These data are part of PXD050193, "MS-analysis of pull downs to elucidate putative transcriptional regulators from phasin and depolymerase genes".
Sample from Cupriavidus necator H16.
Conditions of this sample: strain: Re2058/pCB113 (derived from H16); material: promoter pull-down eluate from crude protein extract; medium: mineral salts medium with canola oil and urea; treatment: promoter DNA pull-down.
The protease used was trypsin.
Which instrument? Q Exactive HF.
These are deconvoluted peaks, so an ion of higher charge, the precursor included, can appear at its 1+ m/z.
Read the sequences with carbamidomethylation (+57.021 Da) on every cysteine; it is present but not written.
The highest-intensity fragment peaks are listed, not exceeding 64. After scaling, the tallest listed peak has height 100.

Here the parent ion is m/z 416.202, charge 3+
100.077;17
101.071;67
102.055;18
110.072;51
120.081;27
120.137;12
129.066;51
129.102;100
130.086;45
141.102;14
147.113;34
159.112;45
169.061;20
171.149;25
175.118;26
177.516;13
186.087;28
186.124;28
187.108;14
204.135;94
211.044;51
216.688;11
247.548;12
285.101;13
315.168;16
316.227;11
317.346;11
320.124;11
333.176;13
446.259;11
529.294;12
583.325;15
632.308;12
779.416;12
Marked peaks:
147.11 y1
204.14 y2
333.18 y3
446.26 y4
129.07 b2
129.10 y1-H2O
130.09 y1-NH3
186.12 y2-H2O
187.11 y2-NH3
315.17 y3-H2O
529.29 y5-CH4SO
101.07 a2
186.09 int(GQ)
285.10 int(M[Oxidation]H)
102.06 immonium E
110.07 immonium H
ID: AGQM[Oxidation]HIM[Oxidation]LEGK, 99%
Modified residues: oxidation on M4 and oxidation on M7
Elemental formula: C51H87N15O17S2
Calculated mass: 1245.5846 Da
Matched intensity: 63%
Backbone bonds with an ion: 5 of 10
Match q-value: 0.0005
Species: Cupriavidus necator
Neutral mass: 1245.584 Da